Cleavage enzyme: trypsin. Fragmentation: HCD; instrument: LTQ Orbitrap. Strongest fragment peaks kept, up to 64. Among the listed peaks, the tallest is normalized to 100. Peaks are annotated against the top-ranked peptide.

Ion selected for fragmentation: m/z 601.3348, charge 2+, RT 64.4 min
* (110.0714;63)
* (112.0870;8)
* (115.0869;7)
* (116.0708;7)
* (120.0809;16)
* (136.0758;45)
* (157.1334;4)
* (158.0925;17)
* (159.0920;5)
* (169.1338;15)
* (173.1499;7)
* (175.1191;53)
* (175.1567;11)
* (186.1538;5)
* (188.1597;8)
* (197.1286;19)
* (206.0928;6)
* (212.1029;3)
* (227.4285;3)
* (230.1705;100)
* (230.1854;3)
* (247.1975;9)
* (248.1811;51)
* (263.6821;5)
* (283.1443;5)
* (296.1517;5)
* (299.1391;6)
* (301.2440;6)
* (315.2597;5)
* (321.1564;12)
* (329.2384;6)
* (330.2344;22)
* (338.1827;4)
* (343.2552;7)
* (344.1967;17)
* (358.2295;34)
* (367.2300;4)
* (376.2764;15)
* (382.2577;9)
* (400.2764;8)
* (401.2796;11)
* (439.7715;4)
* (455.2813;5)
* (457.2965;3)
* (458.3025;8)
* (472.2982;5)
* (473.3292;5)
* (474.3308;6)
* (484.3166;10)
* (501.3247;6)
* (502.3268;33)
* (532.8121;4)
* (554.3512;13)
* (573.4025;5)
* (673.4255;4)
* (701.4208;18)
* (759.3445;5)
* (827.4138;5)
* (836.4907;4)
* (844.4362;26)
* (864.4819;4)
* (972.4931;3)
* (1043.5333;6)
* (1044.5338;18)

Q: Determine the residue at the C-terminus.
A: Arginine [R].

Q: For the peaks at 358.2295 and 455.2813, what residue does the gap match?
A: Between the peaks lies a gap of 97.0518, matching proline (P), for which the residue mass is 97.0528.

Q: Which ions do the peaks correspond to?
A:
112.0870,R-NH3 immonium
120.0809,F immonium
136.0758,Y immonium
158.0925,y1-NH3
175.1191,y1
230.1705,whole tag
321.1564,y2-NH3
330.2344,a1
338.1827,y2
344.1967,internal-PVF
358.2295,b1
455.2813,b2
554.3512,b3
673.4255,a4
701.4208,b4
827.4138,y6-NH3
836.4907,a5
844.4362,y6
864.4819,b5

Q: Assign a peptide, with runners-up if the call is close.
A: [+229.1629]-QPVFYYR
Match confidence: confident, 99%
Not ruled out: n/a

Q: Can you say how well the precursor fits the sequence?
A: That is an error of +4.7 ppm, since the calculated m/z is 601.3320.